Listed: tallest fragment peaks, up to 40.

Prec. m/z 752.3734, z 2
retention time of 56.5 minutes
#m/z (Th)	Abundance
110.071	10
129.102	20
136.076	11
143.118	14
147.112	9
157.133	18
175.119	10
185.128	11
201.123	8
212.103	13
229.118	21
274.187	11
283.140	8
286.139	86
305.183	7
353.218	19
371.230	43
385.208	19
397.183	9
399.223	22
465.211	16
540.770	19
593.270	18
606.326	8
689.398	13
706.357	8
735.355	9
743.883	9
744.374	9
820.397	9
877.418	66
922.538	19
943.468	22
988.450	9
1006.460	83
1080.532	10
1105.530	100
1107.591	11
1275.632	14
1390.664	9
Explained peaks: y1-H2O (129.102), y1 (147.112), a2 (201.123), b2 (229.118), b3 (286.139), y3 (305.183), a4 (371.230), internal DGIV (385.208), b4 (399.223), y4 (465.211), y5 (593.270), y6 (706.357), y7 (820.397), y8 (877.418), y9-H2O (988.450), y9 (1006.460), y10 (1105.530), y12 (1275.632), y13 (1390.664)
Leading candidate: IDGIVEGNIQC(cam)TGK
Confidence in the match: 0.99
Modified residues: carbamidomethylation on C11; Molecular formula: C62H106N18O23S; Precursor mass error: -5.1 ppm; Intensity explained: 68%; Bond coverage: 12 of 13; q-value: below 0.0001

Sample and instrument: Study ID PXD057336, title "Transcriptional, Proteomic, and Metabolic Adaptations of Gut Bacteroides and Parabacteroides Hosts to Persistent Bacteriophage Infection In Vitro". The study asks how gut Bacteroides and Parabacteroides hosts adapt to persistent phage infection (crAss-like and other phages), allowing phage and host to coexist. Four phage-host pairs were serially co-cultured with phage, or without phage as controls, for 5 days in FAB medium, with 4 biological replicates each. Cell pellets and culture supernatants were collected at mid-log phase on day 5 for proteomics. For digestion, trypsin was used. MS/MS on Orbitrap Exploris 480, fragmentation by HCD.